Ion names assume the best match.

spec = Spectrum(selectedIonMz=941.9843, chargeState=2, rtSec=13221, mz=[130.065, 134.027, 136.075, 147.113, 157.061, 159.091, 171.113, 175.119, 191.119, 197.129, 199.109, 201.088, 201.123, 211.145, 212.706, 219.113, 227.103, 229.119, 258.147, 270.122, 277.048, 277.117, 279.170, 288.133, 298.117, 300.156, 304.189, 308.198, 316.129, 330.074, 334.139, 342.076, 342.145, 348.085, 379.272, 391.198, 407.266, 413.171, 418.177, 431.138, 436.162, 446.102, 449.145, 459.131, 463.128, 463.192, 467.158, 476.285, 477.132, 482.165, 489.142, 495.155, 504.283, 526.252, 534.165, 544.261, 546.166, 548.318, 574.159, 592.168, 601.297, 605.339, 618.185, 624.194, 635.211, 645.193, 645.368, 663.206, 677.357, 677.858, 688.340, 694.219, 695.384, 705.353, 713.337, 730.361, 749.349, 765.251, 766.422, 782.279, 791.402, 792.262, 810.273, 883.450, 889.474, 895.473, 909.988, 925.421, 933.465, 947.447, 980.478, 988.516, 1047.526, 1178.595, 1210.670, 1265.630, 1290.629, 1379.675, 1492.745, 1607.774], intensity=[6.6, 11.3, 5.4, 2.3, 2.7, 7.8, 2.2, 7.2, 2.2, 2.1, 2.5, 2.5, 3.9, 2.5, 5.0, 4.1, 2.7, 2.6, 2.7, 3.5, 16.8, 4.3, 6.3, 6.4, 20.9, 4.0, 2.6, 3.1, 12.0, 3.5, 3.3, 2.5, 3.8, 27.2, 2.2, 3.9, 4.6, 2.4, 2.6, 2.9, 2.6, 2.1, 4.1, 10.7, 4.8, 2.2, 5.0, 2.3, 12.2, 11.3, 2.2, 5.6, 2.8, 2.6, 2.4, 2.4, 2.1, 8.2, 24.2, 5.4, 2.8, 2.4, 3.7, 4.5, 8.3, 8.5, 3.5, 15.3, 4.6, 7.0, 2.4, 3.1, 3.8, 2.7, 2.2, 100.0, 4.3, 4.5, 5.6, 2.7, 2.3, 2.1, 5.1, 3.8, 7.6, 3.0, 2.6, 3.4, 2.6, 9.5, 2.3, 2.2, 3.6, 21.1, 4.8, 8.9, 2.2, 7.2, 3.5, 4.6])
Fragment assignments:
175.119 → y1+ +R
548.318 → y4+ +PIY
695.384 → y5+ +F
766.422 → y6+ +A
895.473 → y7+ +E
1178.595 → y9+ +PW
1265.630 → y10+ +S
1379.675 → y11+ +N
1492.745 → y12+ +L
1607.774 → y13+ +D
391.198 → b3+ +KFD
504.283 → b4+ +L
705.353 → b6+ +NS
601.297 → b5-NH3+
476.285 → a4+
677.357 → a6+
933.465 → precursor-NH3++
136.075 → immonium Y
159.091 → immonium W
ID: KFDLNSPWEAFPIYR
Conf.: 0.90
PTMs: none; Calculated monoisotopic mass: 1881.9414 Da; Error: +6.7 ppm; Matched intensity: 17%; Backbone bonds with an ion: 10 of 14; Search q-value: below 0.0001; Order not fixed by the main ion series: K1-F2, P7-W8, P12-Y14

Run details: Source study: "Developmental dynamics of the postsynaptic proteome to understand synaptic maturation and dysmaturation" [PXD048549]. The study's record names Callithrix jacchus and Mus musculus. Sample conditions: health: normal; time: adult; extract: postsynaptic density fraction. Cleaved with trypsin. Instrument: Q Exactive HF-X (fragmentation by HCD).